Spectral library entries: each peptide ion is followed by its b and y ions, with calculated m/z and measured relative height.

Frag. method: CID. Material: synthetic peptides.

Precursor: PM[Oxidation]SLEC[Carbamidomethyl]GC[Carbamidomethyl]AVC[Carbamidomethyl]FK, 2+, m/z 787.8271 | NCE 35
- 245.095	134 <b2>
- 294.181	109 <y2>
- 332.127	144 <b3>
- 421.188	9 <y7²⁺>
- 445.212	211 <b4>
- 454.212	809 <y3>
- 501.204	13 <y8²⁺>
- 553.280	173 <y4>
- 574.254	245 <b5>
- 622.267	408 <y10²⁺>
- 624.317	226 <y5>
- 665.783	21 <y11²⁺>
- 734.285	186 <b6>
- 739.301	116 <y12²⁺>
- 841.370	473 <y7>
- 951.337	79 <b8>
- 1001.400	841 <y8>
- 1022.374	142 <b9>
- 1121.442	473 <b10>
- 1130.443	636 <y9>
- 1243.527	246 <y10>
- 1281.473	156 <b11>
- 1330.559	999 <y11>
- 1428.542	83 <b12>
- 1477.594	28 <y12>

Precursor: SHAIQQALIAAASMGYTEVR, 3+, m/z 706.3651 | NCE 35
- 205.113	3 <b4²⁺>
- 274.187	108 <y2>
- 296.135	5 <b3>
- 333.172	21 <b6²⁺>
- 334.174	8 <y5²⁺>
- 368.690	33 <b7²⁺>
- 403.230	160 <y3>
- 409.219	21 <b4>
- 425.233	42 <b8²⁺>
- 428.205	16 <y7²⁺>
- 504.278	213 <y4>
- 507.240	8 <y9²⁺>
- 517.293	191 <b10²⁺>
- 537.278	26 <b5>
- 542.758	62 <y10²⁺>
- 552.812	192 <b11²⁺>
- 578.277	61 <y11²⁺>
- 588.330	315 <b12²⁺>
- 631.846	325 <b13²⁺>
- 634.819	41 <y12²⁺>
- 667.341	244 <y5>
- 691.361	109 <y13²⁺>
- 697.366	999 <b14²⁺>
- 724.362	692 <y6>
- 725.877	357 <b15²⁺>
- 726.879	107 <y14²⁺>
- 736.374	36 <b7>
- 807.409	290 <b16²⁺>
- 849.458	206 <b8>
- 854.938	59 <y16²⁺>
- 855.403	173 <y7>
- 857.933	327 <b17²⁺>
- 911.480	3 <y17²⁺>
- 942.435	144 <y8>
- 1013.472	50 <y9>
- 1015.528	5 <y19²⁺>
- 1033.579	40 <b10>
- 1084.509	81 <y10>
- 1104.616	14 <b11>
- 1155.546	11 <y11>

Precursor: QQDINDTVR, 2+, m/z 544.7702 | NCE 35
- 175.119	55 <y1>
- 257.124	28 <b2>
- 274.187	62 <y2>
- 302.656	1 <y5²⁺>
- 359.198	4 <y6²⁺>
- 372.151	6 <b3>
- 375.235	174 <y3>
- 416.712	13 <y7²⁺>
- 480.741	7 <y8²⁺>
- 485.235	10 <b4>
- 490.262	220 <y4>
- 599.278	3 <b5>
- 604.305	999 <y5>
- 714.305	15 <b6>
- 717.389	90 <y6>
- 815.353	13 <b7>
- 832.416	196 <y7>
- 914.421	4 <b8>
- 960.474	2 <y8>

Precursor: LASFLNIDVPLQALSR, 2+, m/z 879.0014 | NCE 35
- 262.151	6 <y2>
- 272.160	14 <b3>
- 375.235	11 <y3>
- 419.229	9 <b4>
- 442.272	4 <y8²⁺>
- 446.272	12 <y4>
- 532.313	17 <b5>
- 556.327	11 <y10²⁺>
- 574.331	11 <y5>
- 613.349	11 <y11²⁺>
- 646.356	22 <b6>
- 687.415	25 <y6>
- 743.425	999 <y13²⁺>
- 759.440	39 <b7>
- 784.468	342 <y7>
- 786.941	38 <y14²⁺>
- 822.459	24 <y15²⁺>
- 883.536	21 <y8>
- 973.535	87 <b9>
- 998.563	140 <y9>
- 1070.588	13 <b10>
- 1111.647	42 <y10>
- 1183.672	12 <b11>
- 1225.690	58 <y11>
- 1311.731	10 <b12>
- 1338.774	14 <y12>
- 1382.768	12 <b13>
- 1485.842	2 <y13>
- 1495.852	10 <b14>
- 1572.874	1 <y14>
- 1582.884	18 <b15>

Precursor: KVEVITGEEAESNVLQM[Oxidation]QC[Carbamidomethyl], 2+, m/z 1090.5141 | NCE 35
- 307.107	13 <y2>
- 357.213	22 <b3>
- 454.142	419 <y3>
- 456.282	105 <b4>
- 493.264	5 <b9²⁺>
- 569.366	280 <b5>
- 582.201	341 <y4>
- 593.304	11 <b11²⁺>
- 636.820	6 <b12²⁺>
- 670.413	214 <b6>
- 695.285	530 <y5>
- 727.435	57 <b7>
- 743.375	35 <b14²⁺>
- 794.354	194 <y6>
- 856.477	434 <b8>
- 863.947	40 <b16²⁺>
- 908.396	232 <y7>
- 937.464	100 <b17²⁺>
- 985.520	446 <b9>
- 995.428	549 <y8>
- 1001.494	672 <b18²⁺>
- 1056.557	517 <b10>
- 1124.471	158 <y9>
- 1185.600	869 <b11>
- 1195.508	334 <y10>
- 1272.632	315 <b12>
- 1324.551	251 <y11>
- 1386.675	273 <b13>
- 1453.593	55 <y12>
- 1485.743	999 <b14>
- 1510.615	315 <y13>
- 1598.827	874 <b15>
- 1611.662	437 <y14>
- 1724.747	168 <y15>
- 1726.886	578 <b16>
- 1823.815	68 <y16>
- 1873.921	232 <b17>
- 1952.858	40 <y17>

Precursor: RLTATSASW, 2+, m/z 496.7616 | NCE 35
- 205.097	476 <y1>
- 270.192	19 <b2>
- 272.166	1 <b5²⁺>
- 292.129	475 <y2>
- 315.682	3 <b6²⁺>
- 351.201	18 <b7²⁺>
- 363.166	46 <y3>
- 371.240	28 <b3>
- 394.717	96 <b8²⁺>
- 442.277	57 <b4>
- 450.198	103 <y4>
- 543.325	166 <b5>
- 551.246	46 <y5>
- 622.283	21 <y6>
- 630.357	84 <b6>
- 701.394	663 <b7>
- 723.331	17 <y7>
- 788.426	999 <b8>
- 836.415	1 <y8>

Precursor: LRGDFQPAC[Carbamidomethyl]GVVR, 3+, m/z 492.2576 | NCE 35
- 175.119	22 <y1>
- 187.132	7 <y3²⁺>
- 274.187	28 <y2>
- 295.658	86 <y5²⁺>
- 331.176	22 <y6²⁺>
- 359.188	655 <b6²⁺>
- 373.256	33 <y3>
- 379.703	999 <y7²⁺>
- 407.714	117 <b7²⁺>
- 430.277	177 <y4>
- 442.241	40 <b4>
- 443.233	608 <b8²⁺>
- 443.732	608 <y8²⁺>
- 517.266	36 <y9²⁺>
- 523.248	221 <b9²⁺>
- 574.779	4 <y10²⁺>
- 589.309	76 <b5>
- 590.308	408 <y5>
- 601.293	168 <b11²⁺>
- 603.290	6 <y11²⁺>
- 661.345	51 <y6>
- 717.368	483 <b6>
- 758.398	646 <y7>
- 814.421	4 <b7>
- 885.458	28 <b8>
- 886.456	18 <y8>

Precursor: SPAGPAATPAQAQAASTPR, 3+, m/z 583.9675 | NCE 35
- 175.119	42 <y1>
- 185.092	10 <b2>
- 187.113	106 <y3²⁺>
- 256.129	163 <b3>
- 266.148	14 <y5²⁺>
- 272.172	210 <y2>
- 313.151	72 <b4>
- 373.219	219 <y3>
- 401.214	12 <y8²⁺>
- 460.251	246 <y4>
- 481.241	117 <b6>
- 531.289	890 <y5>
- 549.289	999 <y11²⁺>
- 552.278	404 <b7>
- 602.326	460 <y6>
- 635.331	28 <y13²⁺>
- 653.325	395 <b8>
- 719.376	102 <y15²⁺>
- 730.384	158 <y7>
- 750.378	40 <b9>
- 783.405	122 <y17²⁺>
- 801.421	36 <y8>
- 821.415	188 <b10>
- 831.932	41 <y18²⁺>
- 949.474	268 <b11>
- 1020.511	91 <b12>
- 1290.644	12 <b15>

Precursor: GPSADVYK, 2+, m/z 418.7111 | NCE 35
- 147.113	54 <y1>
- 155.081	219 <b2>
- 242.114	36 <b3>
- 298.158	5 <y5²⁺>
- 310.176	45 <y2>
- 313.151	28 <b4>
- 341.674	48 <y6²⁺>
- 390.200	999 <y7²⁺>
- 428.178	16 <b5>
- 524.271	86 <y4>
- 527.246	25 <b6>
- 595.309	106 <y5>
- 682.341	456 <y6>
- 690.309	32 <b7>
- 779.393	8 <y7>

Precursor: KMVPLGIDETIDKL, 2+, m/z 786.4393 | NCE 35
- 260.143	73 <b2>
- 260.197	73 <y2>
- 359.211	265 <b3>
- 370.230	3 <b7²⁺>
- 375.224	55 <y3>
- 417.216	4 <y7²⁺>
- 456.264	12 <b4>
- 488.308	17 <y4>
- 492.265	2 <b9²⁺>
- 502.269	5 <y9²⁺>
- 569.348	89 <b5>
- 589.356	67 <y5>
- 599.331	14 <b11²⁺>
- 607.337	149 <y11²⁺>
- 626.369	36 <b6>
- 656.844	175 <b12²⁺>
- 656.872	175 <y12²⁺>
- 718.398	124 <y6>
- 720.892	49 <b13²⁺>
- 722.392	28 <y13²⁺>
- 739.453	192 <b7>
- 833.425	127 <y7>
- 854.480	164 <b8>
- 946.509	39 <y8>
- 983.523	69 <b9>
- 1003.531	138 <y9>
- 1084.571	81 <b10>
- 1116.615	37 <y10>
- 1197.655	213 <b11>
- 1213.667	999 <y11>
- 1312.682	368 <b12>
- 1312.736	368 <y12>
- 1440.777	3 <b13>
- 1443.776	96 <y13>

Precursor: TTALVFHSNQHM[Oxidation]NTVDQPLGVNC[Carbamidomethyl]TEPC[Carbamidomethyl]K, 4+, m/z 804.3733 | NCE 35
- 267.123	2 <y4²⁺>
- 274.140	1 <b3>
- 307.143	13 <y2>
- 317.647	5 <y5²⁺>
- 385.713	1 <b7²⁺>
- 387.224	6 <b4>
- 397.662	13 <y6²⁺>
- 404.196	227 <y3>
- 429.229	3 <b8²⁺>
- 454.684	44 <y7²⁺>
- 486.251	3 <b9²⁺>
- 486.292	3 <b5>
- 504.218	27 <y8²⁺>
- 533.239	115 <y4>
- 550.280	1 <b10²⁺>
- 566.607	3 <b15³⁺>
- 589.271	4 <y10²⁺>
- 618.810	10 <b11²⁺>
- 633.361	11 <b6>
- 634.286	85 <y5>
- 637.797	177 <y11²⁺>
- 692.327	17 <b12²⁺>
- 701.826	9 <y12²⁺>
- 705.980	2 <y18³⁺>
- 717.681	94 <b19³⁺>
- 748.666	9 <y19³⁺>
- 749.349	5 <b13²⁺>
- 759.340	13 <y13²⁺>
- 769.711	181 <b21³⁺>
- 786.681	43 <y20³⁺>
- 794.317	76 <y6>
- 799.873	1 <b14²⁺>
- 815.691	1 <y21³⁺>
- 849.407	101 <b15²⁺>
- 857.452	6 <b8>
- 859.398	4 <y15²⁺>
- 861.378	215 <y22³⁺>
- 906.920	101 <b16²⁺>
- 908.360	303 <y7>
- 910.400	45 <y23³⁺>
- 916.419	2 <y16²⁺>
- 943.423	6 <y24³⁺>
- 970.117	5 <b26³⁺>
- 970.950	999 <b17²⁺>
- 971.495	999 <b9>
- 981.118	6 <y25³⁺>
- 989.937	7 <y17²⁺>
- 1004.797	3 <y26³⁺>
- 1007.428	42 <y8>
- 1038.479	1 <y27³⁺>
- 1058.466	5 <y18²⁺>
- 1064.450	248 <y9>
- 1099.553	4 <b10>
- 1177.534	20 <y10>
- 1179.517	4 <y20²⁺>
- 1236.612	7 <b11>
- 1274.587	20 <y11>
- 1291.563	5 <y22²⁺>
- 1383.647	1 <b12>
- 1414.631	3 <y24²⁺>
- 1454.671	1 <b26²⁺>
- 1471.173	1 <y25²⁺>
- 1517.672	1 <y13>
- 1697.806	1 <b15>
- 1812.833	2 <b16>

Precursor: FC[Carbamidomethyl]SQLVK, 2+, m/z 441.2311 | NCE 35
- 147.113	55 <y1>
- 244.166	1 <y4²⁺>
- 246.181	45 <y2>
- 308.106	284 <b2>
- 359.265	34 <y3>
- 367.697	48 <y6²⁺>
- 395.138	18 <b3>
- 487.324	30 <y4>
- 523.197	15 <b4>
- 574.356	999 <y5>
- 636.281	38 <b5>
- 734.387	180 <y6>
- 735.349	143 <b6>

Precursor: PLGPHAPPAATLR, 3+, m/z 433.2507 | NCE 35
- 175.119	6 <y1>
- 195.129	41 <y3²⁺>
- 211.144	24 <b2>
- 251.642	141 <b5²⁺>
- 266.166	4 <y5²⁺>
- 268.166	5 <b3>
- 287.161	154 <b6²⁺>
- 288.203	8 <y2>
- 314.692	43 <y6²⁺>
- 335.687	68 <b7²⁺>
- 363.219	999 <y7²⁺>
- 384.214	17 <b8²⁺>
- 389.251	24 <y3>
- 398.737	68 <y8²⁺>
- 419.732	66 <b9²⁺>
- 455.251	17 <b10²⁺>
- 460.288	69 <y4>
- 467.267	32 <y9²⁺>
- 502.277	80 <b5>
- 505.775	5 <b11²⁺>
- 515.793	6 <y10²⁺>
- 531.325	41 <y5>
- 544.304	246 <y11²⁺>
- 562.317	1 <b12²⁺>
- 573.314	438 <b6>
- 600.846	109 <y12²⁺>
- 628.378	140 <y6>
- 670.367	9 <b7>
- 725.430	121 <y7>
- 767.420	3 <b8>
- 796.468	15 <y8>
- 838.457	4 <b9>
- 909.494	1 <b10>
- 933.526	1 <y9>
- 1010.542	1 <b11>